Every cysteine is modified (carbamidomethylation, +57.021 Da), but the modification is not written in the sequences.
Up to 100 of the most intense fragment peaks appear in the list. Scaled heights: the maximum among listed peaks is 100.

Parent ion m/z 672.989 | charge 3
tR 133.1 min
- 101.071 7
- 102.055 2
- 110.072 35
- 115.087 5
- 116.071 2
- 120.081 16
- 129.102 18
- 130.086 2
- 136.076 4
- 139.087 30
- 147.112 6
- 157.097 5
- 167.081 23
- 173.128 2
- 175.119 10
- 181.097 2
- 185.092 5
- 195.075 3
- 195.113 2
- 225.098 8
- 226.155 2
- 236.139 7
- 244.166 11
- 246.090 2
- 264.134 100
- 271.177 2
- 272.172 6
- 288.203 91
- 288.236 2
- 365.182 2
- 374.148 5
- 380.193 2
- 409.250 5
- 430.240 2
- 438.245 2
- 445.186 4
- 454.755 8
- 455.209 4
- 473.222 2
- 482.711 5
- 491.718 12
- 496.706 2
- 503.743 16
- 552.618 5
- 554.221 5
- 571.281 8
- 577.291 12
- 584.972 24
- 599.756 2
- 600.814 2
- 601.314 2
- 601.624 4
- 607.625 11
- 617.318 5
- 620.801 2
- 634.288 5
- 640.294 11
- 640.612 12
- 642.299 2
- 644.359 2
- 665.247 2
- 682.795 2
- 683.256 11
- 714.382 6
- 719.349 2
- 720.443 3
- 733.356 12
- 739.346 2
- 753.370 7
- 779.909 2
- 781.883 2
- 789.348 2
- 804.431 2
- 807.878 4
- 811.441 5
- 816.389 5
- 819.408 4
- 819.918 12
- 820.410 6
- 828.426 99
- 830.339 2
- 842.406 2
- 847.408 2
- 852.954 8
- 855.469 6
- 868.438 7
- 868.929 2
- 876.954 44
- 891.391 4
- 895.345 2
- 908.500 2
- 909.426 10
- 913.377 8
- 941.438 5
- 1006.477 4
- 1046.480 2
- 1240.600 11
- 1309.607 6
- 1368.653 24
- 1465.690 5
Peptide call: S[+79.9663]PPPMNLGMNNRKPDLR
Confidence: 0.99
Modifications: phosphorylation on S1
Chemical formula: C81H138N27O27PS2
Calculated mass: 2015.9435 Da
Backbone bonds with an ion: 8 of 16
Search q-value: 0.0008
Taxon: Homo sapiens
Neutral mass: 2015.945 Da
Order not fixed by the main ion series: N6-L7, G8-D15
Assignments: {"y1": 175.119, "y2": 288.203, "y10 2+": 600.814, "y12 2+": 714.382, "y13 2+": 779.909, "y14 2+": 828.426, "y14 3+": 552.618, "y15 2+": 876.954, "y15 3+": 584.972, "y16 3+": 617.318, "y2-NH3": 271.177, "y14-NH3 2+": 819.918, "y15-NH3 2+": 868.438, "b2-H3PO4": 167.081, "b3-H3PO4": 264.134, "b7-H3PO4": 719.349, "b15-H3PO4 2+": 816.389, "internal PP": 195.113, "internal KP": 226.155, "internal MN": 246.090, "y10 2+ iso1": 601.314}

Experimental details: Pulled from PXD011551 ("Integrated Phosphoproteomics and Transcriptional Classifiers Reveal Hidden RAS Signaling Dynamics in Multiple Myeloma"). The sample was taken from Homo sapiens. Experimental condition: health: multiple myeloma; strain: MM.1S; extract: phosphopeptide enrichment (Fe3+-IMAC). Digested with trypsin. MS/MS on Q Exactive Plus, fragmentation by HCD.